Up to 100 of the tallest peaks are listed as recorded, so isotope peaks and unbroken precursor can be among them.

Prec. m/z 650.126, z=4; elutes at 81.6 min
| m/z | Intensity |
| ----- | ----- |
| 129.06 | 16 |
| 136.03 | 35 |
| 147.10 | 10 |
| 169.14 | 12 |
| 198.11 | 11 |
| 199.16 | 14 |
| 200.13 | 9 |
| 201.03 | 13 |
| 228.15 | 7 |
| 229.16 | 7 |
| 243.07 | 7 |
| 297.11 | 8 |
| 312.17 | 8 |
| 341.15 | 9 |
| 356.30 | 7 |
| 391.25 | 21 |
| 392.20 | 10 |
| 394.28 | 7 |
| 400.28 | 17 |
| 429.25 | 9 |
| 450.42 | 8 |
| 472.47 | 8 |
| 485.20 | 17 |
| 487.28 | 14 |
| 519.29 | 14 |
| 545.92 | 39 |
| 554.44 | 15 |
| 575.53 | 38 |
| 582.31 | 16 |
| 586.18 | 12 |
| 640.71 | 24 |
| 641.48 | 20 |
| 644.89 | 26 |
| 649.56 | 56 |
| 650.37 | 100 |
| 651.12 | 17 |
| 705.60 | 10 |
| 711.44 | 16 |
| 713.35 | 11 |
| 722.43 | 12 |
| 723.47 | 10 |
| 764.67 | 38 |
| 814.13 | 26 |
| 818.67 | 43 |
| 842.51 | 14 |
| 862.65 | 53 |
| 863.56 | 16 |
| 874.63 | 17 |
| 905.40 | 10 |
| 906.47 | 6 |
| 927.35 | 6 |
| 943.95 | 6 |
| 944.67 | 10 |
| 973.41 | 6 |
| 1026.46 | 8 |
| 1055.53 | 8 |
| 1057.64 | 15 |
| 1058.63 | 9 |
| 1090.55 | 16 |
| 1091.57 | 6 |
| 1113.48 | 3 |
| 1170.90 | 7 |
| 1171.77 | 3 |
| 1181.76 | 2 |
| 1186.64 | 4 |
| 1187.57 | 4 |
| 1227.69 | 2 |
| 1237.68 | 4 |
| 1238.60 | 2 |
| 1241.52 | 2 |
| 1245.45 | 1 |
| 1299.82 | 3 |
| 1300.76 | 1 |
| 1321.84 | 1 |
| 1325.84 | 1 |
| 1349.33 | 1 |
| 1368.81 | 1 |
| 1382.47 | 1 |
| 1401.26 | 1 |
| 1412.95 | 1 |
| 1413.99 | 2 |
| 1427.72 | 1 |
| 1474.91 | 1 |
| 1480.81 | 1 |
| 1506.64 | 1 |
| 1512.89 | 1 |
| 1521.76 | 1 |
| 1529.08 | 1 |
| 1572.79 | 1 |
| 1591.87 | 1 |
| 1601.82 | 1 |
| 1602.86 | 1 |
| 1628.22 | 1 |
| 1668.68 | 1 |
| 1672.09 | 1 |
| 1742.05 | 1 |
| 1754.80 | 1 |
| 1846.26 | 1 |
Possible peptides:
* LIKNIEYPVDLEISKELLSPGVK: 99%
Modifications: none
Chemical formula: C120H201N27O36
From protein: Ubiquitin carboxyl-terminal hydrolase 10 (USP10, Q14694)
Protein positions: 700-722
Taxon: Homo sapiens
Ion assignments: y16^2 862.65; y14^2 764.67; y16^3 575.53; immonium Y 136.03; y15^2 814.13; y11^3 391.25; b7 874.63; y4 400.28; b19-H2O^2 1090.55; y1-H2O 129.06; b6 711.44; b5 582.31; a5 554.44; y10 1057.64; y8 842.51; y5 487.28; a2 199.16; y11^2 or b15^3 586.18; y7 713.35; y1 147.10; b12-H2O^2 705.60; y10 13C 1058.63; y2-H2O 228.15; b6^2 356.30; y17^2 943.95; y21^2 1186.64; y12 1299.82; y12 13C 1300.76; b12 1427.72

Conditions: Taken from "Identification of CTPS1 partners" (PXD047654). Origin (species): Homo sapiens. Sample conditions: strain: HEK293T; material: cells; extract: GFP-Trap immunoprecipitate, on-bead tryptic digest. Digestion of the proteins employed trypsin. Acquisition details: instrument Orbitrap Fusion, fragmentation HCD. Fragments were measured at unit resolution, so match them within 0.5 m/z.